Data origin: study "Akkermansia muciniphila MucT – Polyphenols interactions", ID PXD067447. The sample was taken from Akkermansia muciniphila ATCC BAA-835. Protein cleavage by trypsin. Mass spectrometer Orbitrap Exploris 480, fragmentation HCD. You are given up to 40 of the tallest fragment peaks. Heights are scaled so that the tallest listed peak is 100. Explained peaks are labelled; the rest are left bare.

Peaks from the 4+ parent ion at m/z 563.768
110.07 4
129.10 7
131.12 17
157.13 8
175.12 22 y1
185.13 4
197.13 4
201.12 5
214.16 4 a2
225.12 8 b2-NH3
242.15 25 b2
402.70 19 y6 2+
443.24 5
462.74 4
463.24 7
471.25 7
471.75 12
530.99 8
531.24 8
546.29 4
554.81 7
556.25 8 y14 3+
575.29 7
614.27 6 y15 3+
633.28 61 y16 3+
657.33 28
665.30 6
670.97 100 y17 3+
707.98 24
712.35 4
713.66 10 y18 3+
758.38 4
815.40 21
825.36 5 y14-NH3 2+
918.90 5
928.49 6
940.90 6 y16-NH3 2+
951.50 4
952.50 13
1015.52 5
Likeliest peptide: LQIGC[Propionamide]GNERGSFDEQTRDR, 0.30